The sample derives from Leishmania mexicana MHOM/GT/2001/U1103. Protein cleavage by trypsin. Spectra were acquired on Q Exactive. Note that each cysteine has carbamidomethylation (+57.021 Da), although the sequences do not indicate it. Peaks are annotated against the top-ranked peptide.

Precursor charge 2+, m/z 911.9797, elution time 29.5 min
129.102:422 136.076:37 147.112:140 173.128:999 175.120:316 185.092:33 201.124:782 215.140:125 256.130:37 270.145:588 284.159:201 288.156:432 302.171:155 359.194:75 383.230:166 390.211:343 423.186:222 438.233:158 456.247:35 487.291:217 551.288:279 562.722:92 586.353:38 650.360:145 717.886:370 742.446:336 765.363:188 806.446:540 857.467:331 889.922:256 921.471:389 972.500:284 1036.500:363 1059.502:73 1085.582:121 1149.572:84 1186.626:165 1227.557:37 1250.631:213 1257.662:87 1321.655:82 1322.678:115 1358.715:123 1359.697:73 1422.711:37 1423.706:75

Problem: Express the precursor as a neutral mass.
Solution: The expression (m/z − 1.00728) × 2 evaluates to 1821.945 Da.

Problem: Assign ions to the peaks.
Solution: y1 +K (147.112), y3 +M(+15.99)E (423.186), y4 +K (551.288), y5 +V (650.360), y7 +GV (806.446), y8 +N(+0.98) (921.471), y9 +D (1036.500), y10 +I (1149.572), y11 +T (1250.631), y12 +A (1321.655), y13 +T (1422.711), b2 +TV (201.124), b3 +S (288.156), y1-H2O (129.102), y3-CH4SO (359.194), y4-CH4SO (487.291), y5-CH4SO (586.353), y7-CH4SO (742.446), y9-CH4SO (972.500), y10-CH4SO (1085.582), y11-CH4SO (1186.626), y12-CH4SO (1257.662), y13-CH4SO (1358.715), b3-H2O (270.145), b4-H2O (383.230), a2 (173.128), int. LT (215.140), int. SLT-H2O (284.159), int. SLT (302.171)

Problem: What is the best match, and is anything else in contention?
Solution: TVSLTATIDN(+0.98)GVVKM(+15.99)EK (near certain)